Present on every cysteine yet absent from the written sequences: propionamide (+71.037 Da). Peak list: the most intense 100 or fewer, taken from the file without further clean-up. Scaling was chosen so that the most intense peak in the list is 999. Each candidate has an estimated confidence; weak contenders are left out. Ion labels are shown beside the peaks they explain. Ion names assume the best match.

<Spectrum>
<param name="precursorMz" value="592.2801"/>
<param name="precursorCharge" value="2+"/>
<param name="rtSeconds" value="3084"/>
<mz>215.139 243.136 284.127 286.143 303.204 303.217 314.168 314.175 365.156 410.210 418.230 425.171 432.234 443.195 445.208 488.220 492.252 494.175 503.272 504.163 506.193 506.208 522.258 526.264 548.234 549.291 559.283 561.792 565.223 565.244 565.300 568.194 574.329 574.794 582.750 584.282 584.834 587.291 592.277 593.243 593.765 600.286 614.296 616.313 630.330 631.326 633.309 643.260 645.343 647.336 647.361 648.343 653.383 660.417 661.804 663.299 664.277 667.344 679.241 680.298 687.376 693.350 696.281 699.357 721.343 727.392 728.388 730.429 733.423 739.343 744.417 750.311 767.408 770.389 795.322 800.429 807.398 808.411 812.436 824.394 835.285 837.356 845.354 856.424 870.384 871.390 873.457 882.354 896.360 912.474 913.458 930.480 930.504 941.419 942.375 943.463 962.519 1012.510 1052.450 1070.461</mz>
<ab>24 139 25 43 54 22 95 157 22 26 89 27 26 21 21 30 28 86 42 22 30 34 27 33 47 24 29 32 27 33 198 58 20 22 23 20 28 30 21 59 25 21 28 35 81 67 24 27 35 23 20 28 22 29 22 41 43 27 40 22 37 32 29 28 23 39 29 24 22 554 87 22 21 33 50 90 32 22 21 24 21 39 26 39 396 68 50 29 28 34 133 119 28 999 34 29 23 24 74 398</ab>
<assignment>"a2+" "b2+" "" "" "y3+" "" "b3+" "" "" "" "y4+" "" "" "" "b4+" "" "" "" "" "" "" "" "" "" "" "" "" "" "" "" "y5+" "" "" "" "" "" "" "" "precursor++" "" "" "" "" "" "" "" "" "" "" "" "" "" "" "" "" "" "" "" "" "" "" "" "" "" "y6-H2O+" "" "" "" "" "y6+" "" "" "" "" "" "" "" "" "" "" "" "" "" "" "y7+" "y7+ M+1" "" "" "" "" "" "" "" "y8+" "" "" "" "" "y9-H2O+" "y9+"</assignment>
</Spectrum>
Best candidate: LEAMCFDGVK [99%]
Mods: only the fixed ones; Chemical formula: C51H82N12O16S2; Monoisotopic mass: 1182.5413 Da; Error: +3.7 ppm; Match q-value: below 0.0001; Protein: Eukaryotic translation initiation factor 1A, X-chromosomal (EIF1AX, P47813); Location: 47-56; Observed mass: 1182.546 Da; Stretches of unproven order: G8-K10

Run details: The material is from Homo sapiens. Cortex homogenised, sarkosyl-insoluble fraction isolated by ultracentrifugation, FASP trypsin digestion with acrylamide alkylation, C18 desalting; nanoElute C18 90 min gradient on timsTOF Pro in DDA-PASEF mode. Conditions of this sample: material: cerebral cortex; clinical group: Alzheimer disease; extract: sarkosyl-insoluble fraction. The proteins were cleaved with trypsin. Run on timsTOF Pro.